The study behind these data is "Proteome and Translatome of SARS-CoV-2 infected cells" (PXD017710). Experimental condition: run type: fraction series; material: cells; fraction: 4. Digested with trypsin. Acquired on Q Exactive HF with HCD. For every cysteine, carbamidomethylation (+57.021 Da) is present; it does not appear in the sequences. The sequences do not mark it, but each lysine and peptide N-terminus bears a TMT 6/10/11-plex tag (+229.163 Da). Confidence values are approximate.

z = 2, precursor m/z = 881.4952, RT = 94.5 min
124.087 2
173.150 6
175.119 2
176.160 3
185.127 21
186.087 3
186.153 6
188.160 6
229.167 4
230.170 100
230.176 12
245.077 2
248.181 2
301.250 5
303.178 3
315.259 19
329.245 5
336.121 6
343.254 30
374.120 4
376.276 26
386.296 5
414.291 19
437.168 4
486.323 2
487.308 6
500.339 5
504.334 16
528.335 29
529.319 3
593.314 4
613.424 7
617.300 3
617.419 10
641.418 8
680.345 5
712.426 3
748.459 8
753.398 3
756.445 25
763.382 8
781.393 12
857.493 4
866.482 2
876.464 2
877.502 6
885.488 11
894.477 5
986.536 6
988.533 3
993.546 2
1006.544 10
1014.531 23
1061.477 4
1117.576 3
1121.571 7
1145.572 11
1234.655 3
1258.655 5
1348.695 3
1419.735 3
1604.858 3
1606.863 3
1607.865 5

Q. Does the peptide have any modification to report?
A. No.

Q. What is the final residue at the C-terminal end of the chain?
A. K (lysine).

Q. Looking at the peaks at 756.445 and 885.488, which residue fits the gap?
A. Spacing 129.043 -> glutamate (E), residue mass 129.043.

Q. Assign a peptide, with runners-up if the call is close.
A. LANIDEEMLQK
Conf.: 99%

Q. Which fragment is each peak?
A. 186.087 is AN internal; 230.170 is tag ion; 245.077 is DE internal; 315.259 is a1; 343.254 is b1; 374.120 is DEE internal; 376.276 is y1; 386.296 is a2; 414.291 is b2; 486.323 is y2-H2O; 487.308 is y2-NH3; 500.339 is a3; 504.334 is y2; 528.335 is b3; 613.424 is a4; 617.419 is y3; 641.418 is b4; 748.459 is y4; 756.445 is b5; 857.493 is a6; 877.502 is y5; 885.488 is b6; 986.536 is a7; 988.533 is y6-H2O; 1006.544 is y6; 1014.531 is b7; 1117.576 is a8; 1121.571 is y7; 1145.572 is b8; 1234.655 is y8; 1258.655 is b9; 1348.695 is y9; 1419.735 is y10

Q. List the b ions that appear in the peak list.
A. b1, b2, b3, b4, b5, b6, b7, b8 and b9.

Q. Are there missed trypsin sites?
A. Count: 0.

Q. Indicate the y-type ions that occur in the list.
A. y1, y2, y3, y4, y5, y6, y7, y8, y9 and y10.